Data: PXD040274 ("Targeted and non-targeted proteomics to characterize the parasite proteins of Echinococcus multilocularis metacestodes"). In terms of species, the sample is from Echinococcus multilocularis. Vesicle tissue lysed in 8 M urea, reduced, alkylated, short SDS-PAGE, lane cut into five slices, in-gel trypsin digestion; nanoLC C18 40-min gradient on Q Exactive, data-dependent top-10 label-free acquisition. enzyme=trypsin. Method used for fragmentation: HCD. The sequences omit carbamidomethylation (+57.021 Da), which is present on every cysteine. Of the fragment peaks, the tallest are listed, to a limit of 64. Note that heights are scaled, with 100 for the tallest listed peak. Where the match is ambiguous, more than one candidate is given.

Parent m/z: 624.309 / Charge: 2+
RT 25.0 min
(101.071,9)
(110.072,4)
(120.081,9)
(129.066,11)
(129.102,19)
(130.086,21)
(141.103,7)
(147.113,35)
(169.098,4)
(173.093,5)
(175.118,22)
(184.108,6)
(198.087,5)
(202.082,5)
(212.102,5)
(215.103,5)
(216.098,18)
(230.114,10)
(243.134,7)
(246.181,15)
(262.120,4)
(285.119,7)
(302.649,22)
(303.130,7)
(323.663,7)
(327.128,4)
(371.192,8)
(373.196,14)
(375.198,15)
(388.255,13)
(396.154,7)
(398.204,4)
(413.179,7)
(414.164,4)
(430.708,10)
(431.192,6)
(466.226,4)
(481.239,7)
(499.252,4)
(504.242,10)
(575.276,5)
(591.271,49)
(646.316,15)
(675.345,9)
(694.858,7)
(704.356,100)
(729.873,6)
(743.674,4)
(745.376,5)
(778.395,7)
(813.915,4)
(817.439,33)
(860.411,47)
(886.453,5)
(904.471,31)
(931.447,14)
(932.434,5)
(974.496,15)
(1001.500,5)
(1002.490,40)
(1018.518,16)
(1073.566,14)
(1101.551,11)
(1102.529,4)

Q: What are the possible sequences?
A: GATNSILSEAER - strong, 90%

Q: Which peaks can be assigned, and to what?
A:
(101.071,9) a2
(110.072,4) n/a
(120.081,9) n/a
(129.066,11) b2
(129.102,19) n/a
(130.086,21) n/a
(141.103,7) n/a
(147.113,35) n/a
(169.098,4) n/a
(173.093,5) internal AT
(175.118,22) y1
(184.108,6) n/a
(198.087,5) internal TN-H2O
(202.082,5) internal NS
(212.102,5) b3-H2O
(215.103,5) n/a
(216.098,18) internal TN
(230.114,10) b3
(243.134,7) n/a
(246.181,15) n/a
(262.120,4) n/a
(285.119,7) internal TNS-H2O
(302.649,22) n/a
(303.130,7) internal TNS
(323.663,7) n/a
(327.128,4) b4-NH3
(371.192,8) n/a
(373.196,14) n/a
(375.198,15) y3
(388.255,13) n/a
(396.154,7) n/a
(398.204,4) n/a
(413.179,7) b5-H2O
(414.164,4) b5-NH3
(430.708,10) n/a
(431.192,6) b5
(466.226,4) n/a
(481.239,7) n/a
(499.252,4) n/a
(504.242,10) y4
(575.276,5) n/a
(591.271,49) y5
(646.316,15) n/a
(675.345,9) n/a
(694.858,7) n/a
(704.356,100) y6
(729.873,6) n/a
(743.674,4) n/a
(745.376,5) n/a
(778.395,7) n/a
(813.915,4) n/a
(817.439,33) y7
(860.411,47) n/a
(886.453,5) y8-H2O
(904.471,31) y8
(931.447,14) n/a
(932.434,5) n/a
(974.496,15) n/a
(1001.500,5) y9-NH3
(1002.490,40) n/a
(1018.518,16) y9
(1073.566,14) n/a
(1101.551,11) y10-H2O
(1102.529,4) y10-NH3

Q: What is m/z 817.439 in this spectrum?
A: m/z: 817.439 | Ion: y7 | Description: the last 7 residues (ILSEAER), charge 1+

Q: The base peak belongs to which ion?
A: Assignment for m/z 704.356: y6, i.e. the last 6 residues (LSEAER), charge 1+.

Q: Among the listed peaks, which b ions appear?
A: b2, b3 and b5.